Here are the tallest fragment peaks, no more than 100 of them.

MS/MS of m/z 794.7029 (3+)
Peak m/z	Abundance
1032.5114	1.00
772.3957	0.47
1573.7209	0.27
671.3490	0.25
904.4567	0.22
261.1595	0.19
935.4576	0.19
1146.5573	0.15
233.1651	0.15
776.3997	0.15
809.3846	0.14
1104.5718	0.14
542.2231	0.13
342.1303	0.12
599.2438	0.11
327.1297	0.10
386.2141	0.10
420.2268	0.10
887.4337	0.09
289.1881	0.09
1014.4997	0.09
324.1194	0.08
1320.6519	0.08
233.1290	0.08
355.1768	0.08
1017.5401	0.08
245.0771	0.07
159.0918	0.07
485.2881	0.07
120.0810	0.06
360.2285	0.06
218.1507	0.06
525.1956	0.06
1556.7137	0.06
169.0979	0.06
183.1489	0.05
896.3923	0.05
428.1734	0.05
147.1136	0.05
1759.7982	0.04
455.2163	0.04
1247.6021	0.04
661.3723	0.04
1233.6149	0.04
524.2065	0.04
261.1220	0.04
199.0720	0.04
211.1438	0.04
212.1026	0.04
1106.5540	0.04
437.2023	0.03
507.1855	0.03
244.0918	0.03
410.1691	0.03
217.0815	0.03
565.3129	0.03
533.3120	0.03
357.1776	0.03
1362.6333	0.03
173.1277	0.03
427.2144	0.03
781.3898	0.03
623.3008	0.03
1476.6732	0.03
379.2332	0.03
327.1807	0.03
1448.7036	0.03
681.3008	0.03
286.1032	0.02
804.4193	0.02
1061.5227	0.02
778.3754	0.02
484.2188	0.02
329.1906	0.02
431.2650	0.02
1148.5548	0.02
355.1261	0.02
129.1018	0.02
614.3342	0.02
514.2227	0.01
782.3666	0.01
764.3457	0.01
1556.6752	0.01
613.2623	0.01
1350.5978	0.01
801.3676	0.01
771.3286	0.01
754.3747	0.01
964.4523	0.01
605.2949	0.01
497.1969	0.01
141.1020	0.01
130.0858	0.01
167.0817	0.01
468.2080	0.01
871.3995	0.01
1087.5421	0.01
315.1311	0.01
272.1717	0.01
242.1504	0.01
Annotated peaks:
y10: 1032.5114
y8: 772.3957
y15: 1573.7209
y7: 671.3490
y9: 935.4576
y11: 1146.5573
b7: 809.3846
internal-PNDTN: 542.2231
b3: 342.1303
internal-PND: 327.1297
y4: 386.2141
y10-H2O: 1014.4997
b3-H2O: 324.1194
internal-PY-CO: 233.1290
internal-PAW: 355.1768
b2: 245.0771
immonium W: 159.0918
y5: 485.2881
y15-NH3: 1556.7137
internal-PA: 169.0979
internal-PL-CO: 183.1489
y16: 1759.7982
b4: 455.2163
y12: 1247.6021
internal-PY: 261.1220
internal-PL: 211.1438
internal-PN: 212.1026
b4-H2O: 437.2023
a2: 217.0815
internal-PLPAW: 565.3129
y13: 1362.6333
a7: 781.3898
b6: 623.3008
y14: 1476.6732
internal-PLPA: 379.2332
internal-PAWPND: 681.3008
y3: 329.1906
b12: 1350.5978
y18++: 964.4523
b6-H2O: 605.2949
internal-PA-CO: 141.1020
y16-H2O++: 871.3995
y2: 272.1717
Peptide candidates:
#1 EDPLPAWPNDTNPYTGEVGGPR	confident
Mods: none
Formula: C105H152N28O36
Error: -2.3 ppm
Intensity explained: 61%
Cleavages seen: 17 of 21
Taxon: Trichoplusia ni
Precursor neutral mass: 2381.087 Da

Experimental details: Species in the dataset: Spodoptera frugiperda and Trichoplusia ni. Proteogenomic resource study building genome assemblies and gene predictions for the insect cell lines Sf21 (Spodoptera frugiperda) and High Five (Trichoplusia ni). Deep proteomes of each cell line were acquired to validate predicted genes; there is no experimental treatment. Sample details: strain: High Five; material: cells; extract: tryptic peptides, high pH reversed-phase prefractionated; method: MaxQuant Andromeda peak list, HCD FTMS. The proteins were cleaved with trypsin. Fragments with a clear isotope pattern were recalculated as singly charged ions.